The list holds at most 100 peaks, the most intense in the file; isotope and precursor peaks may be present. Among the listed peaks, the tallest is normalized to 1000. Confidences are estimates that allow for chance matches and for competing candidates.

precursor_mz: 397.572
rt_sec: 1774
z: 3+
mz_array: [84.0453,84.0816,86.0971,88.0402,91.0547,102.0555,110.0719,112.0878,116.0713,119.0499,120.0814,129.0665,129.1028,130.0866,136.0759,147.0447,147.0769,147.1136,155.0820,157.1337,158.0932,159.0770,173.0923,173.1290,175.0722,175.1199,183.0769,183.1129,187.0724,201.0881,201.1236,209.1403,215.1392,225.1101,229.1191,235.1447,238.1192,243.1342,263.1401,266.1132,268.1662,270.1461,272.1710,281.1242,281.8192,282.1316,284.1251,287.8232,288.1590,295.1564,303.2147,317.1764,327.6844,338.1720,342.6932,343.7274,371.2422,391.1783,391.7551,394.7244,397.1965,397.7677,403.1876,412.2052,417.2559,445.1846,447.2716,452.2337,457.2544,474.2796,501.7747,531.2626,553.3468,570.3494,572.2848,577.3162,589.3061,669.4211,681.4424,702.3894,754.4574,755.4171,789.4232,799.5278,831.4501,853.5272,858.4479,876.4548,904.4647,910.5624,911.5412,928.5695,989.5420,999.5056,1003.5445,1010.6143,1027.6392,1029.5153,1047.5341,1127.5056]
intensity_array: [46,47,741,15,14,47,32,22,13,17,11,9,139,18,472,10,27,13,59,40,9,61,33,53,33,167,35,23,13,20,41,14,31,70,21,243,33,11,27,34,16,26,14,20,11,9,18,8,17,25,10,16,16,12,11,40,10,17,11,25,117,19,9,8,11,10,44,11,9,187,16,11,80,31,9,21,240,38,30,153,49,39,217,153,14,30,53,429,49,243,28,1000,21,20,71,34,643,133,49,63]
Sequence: YVELVQRKR
Assignment confidence: 0.99
Chemical formula: C53H91N17O14
Calculated mass: 1189.6931 Da
Intensity explained: 55%
Species: Homo sapiens
Precursor neutral mass: 1189.694 Da
Order taken from the database: V5-R7
Identified fragments:
175.1199	y1
303.2147	y2
343.7274	y5^2
799.5278	y6
928.5695	y7
1027.6392	y8
263.1401	b2
158.0932	y1-NH3
570.3494	y4-NH3
669.4211	y5-NH3
391.7551	y6-NH3^2
910.5624	y7-H2O
911.5412	y7-NH3
1010.6143	y8-NH3
235.1447	a2
201.1236	VE-CO internal
215.1392	EL-CO internal
229.1191	VE internal
243.1342	EL internal
84.0453	immonium E-H2O
84.0816	immonium K-NH3
86.0971	immonium L/I
102.0555	immonium E
112.0878	immonium R-NH3
136.0759	immonium Y

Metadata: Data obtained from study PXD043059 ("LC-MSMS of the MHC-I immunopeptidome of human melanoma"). Sample species: Homo sapiens. Experimental condition: extract: MHC class I immunoprecipitated peptides. The spectra come from peptides that were not subjected to protease digestion. The instrument used was orbitrap.